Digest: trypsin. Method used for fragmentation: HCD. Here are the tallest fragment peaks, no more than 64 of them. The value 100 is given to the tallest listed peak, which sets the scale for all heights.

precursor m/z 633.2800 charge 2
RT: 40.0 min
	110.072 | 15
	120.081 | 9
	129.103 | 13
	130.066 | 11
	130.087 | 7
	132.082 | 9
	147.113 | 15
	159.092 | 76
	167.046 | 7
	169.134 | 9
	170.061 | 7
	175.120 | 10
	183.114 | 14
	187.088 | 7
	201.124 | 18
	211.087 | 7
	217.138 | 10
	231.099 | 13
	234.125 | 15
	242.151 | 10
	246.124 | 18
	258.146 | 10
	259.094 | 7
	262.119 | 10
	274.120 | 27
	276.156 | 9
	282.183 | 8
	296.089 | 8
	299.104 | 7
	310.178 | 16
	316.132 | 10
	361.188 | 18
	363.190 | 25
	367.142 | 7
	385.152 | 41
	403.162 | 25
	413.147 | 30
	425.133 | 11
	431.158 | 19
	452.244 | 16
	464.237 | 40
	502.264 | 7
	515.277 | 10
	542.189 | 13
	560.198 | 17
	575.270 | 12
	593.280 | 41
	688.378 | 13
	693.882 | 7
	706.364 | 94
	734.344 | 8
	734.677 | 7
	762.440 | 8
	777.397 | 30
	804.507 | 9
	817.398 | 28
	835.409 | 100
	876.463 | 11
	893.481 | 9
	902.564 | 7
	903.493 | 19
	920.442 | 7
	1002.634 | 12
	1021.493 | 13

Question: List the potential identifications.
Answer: (ac)-DSWELETSEK
ID confidence: secure, 99%

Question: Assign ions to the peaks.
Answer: 147.11 is y1 | 276.16 is y2 | 363.19 is y3 | 464.24 is y4 | 593.28 is y5 | 706.36 is y6 | 835.41 is y7 | 1021.49 is y8 | 431.16 is b3 | 560.20 is b4 | 129.10 is y1-H2O | 130.09 is y1-NH3 | 258.15 is y2-H2O | 575.27 is y5-H2O | 817.40 is y7-H2O | 413.15 is b3-H2O | 542.19 is b4-H2O | 403.16 is a3 | 231.10 is internal ET | 246.12 is internal SW-CO | 274.12 is internal SW | 316.13 is internal WE | 159.09 is immonium W